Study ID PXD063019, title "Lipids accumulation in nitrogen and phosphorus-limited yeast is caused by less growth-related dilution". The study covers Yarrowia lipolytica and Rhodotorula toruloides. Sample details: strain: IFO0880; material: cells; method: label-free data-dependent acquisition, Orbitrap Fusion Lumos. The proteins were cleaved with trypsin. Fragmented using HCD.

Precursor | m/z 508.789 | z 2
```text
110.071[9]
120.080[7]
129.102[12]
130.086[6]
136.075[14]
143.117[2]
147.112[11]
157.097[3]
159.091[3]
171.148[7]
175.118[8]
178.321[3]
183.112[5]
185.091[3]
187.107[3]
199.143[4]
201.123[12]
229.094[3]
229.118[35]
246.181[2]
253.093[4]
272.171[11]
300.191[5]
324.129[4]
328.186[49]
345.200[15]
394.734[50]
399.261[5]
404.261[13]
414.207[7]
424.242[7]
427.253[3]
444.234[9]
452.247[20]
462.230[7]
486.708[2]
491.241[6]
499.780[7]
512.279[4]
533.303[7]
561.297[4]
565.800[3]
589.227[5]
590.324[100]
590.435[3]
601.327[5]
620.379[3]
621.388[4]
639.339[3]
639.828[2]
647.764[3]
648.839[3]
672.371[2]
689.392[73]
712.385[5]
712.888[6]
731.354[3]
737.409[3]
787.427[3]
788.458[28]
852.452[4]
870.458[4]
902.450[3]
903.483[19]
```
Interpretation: LDVVGETRK [almost certain, 99%]
PTMs: none
Calculated mass: 1015.5662 Da
Share of listed intensity explained: 73%
Backbone bonds with an ion: 7 of 8
Precursor neutral mass: 1015.563 Da
Cleavage: one end was not made by the enzyme
Ion assignments:
```text
110.071[9] none
120.080[7] none
129.102[12] y1-H2O
130.086[6] y1-NH3
136.075[14] none
143.117[2] none
147.112[11] y1
157.097[3] VG internal
159.091[3] none
171.148[7] VV-CO internal
175.118[8] none
178.321[3] none
183.112[5] none
185.091[3] none
187.107[3] none
199.143[4] VV internal
201.123[12] a2
229.094[3] none
229.118[35] b2
246.181[2] none
253.093[4] none
272.171[11] none
300.191[5] a3
324.129[4] none
328.186[49] b3
345.200[15] y6++
394.734[50] y7++
399.261[5] a4
404.261[13] y3
414.207[7] none
424.242[7] none
427.253[3] b4
444.234[9] none
452.247[20] y8++
462.230[7] none
486.708[2] none
491.241[6] none
499.780[7] p-H2O++
512.279[4] none
533.303[7] y4
561.297[4] none
565.800[3] none
589.227[5] none
590.324[100] y5
590.435[3] none
601.327[5] none
620.379[3] none
621.388[4] none
639.339[3] none
639.828[2] none
647.764[3] none
648.839[3] none
672.371[2] y6-NH3
689.392[73] y6
712.385[5] none
712.888[6] none
731.354[3] none
737.409[3] none
787.427[3] none
788.458[28] y7
852.452[4] b8-H2O
870.458[4] b8
902.450[3] none
903.483[19] y8
```